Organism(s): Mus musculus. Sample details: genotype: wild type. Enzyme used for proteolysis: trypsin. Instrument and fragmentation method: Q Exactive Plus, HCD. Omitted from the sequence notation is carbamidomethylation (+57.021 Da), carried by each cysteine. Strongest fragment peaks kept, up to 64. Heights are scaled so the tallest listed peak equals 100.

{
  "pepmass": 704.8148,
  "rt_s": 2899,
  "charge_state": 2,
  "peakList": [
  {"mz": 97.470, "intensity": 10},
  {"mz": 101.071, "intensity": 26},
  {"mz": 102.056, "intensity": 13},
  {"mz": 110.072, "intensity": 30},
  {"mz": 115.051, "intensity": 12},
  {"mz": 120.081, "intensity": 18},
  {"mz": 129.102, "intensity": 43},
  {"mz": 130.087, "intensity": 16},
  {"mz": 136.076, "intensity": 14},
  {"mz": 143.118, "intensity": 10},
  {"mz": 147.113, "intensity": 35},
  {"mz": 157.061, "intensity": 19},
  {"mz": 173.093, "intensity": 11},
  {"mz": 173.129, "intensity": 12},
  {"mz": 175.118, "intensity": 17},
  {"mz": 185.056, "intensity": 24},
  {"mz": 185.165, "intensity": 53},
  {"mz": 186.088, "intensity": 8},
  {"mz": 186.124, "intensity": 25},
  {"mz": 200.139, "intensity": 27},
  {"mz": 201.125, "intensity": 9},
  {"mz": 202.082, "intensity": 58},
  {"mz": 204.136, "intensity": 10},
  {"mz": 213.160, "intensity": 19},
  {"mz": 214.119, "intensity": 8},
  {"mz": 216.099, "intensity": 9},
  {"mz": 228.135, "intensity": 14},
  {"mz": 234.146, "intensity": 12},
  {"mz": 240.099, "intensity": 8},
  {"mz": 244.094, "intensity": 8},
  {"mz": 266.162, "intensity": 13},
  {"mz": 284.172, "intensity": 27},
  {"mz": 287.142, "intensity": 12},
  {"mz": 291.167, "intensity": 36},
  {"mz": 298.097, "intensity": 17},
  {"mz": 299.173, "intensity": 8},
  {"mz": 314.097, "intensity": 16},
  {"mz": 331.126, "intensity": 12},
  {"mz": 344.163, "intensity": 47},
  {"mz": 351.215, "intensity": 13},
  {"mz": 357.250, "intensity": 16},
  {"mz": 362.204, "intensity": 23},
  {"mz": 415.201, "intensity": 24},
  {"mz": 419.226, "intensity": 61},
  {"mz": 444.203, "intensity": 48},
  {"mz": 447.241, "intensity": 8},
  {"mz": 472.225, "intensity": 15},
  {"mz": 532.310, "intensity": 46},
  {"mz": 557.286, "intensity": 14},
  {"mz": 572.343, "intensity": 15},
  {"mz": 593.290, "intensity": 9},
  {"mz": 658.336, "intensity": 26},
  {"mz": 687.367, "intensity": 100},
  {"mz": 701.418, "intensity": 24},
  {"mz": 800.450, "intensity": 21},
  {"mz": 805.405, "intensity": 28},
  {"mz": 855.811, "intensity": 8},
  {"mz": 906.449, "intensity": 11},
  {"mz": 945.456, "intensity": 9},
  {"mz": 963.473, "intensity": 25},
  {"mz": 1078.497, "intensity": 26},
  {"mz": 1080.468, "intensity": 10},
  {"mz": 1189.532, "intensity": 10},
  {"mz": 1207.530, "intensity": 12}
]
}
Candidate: SNEDGTFTICHK
Match probability: 0.99
Mods: only the fixed ones
Molecular formula: C58H89N17O22S
Calculated monoisotopic mass: 1407.6089 Da
Precursor error: +4.4 ppm
Explained intensity: 38%
Cleavages seen: 10 of 11
Matched peaks: 102.056 [imm. E] | 110.072 [imm. H] | 120.081 [imm. F] | 129.102 [y1-H2O] | 130.087 [y1-NH3] | 147.113 [y1] | 185.056 [b2-NH3] | 202.082 [b2] | 266.162 [y2-H2O] | 284.172 [y2] | 314.097 [b3-NH3] | 331.126 [b3] | 444.203 [y3] | 557.286 [y4] | 658.336 [y5] | 805.405 [y6] | 906.449 [y7] | 945.456 [y8-H2O] | 963.473 [y8] | 1078.497 [y9] | 1189.532 [y10-H2O] | 1207.530 [y10]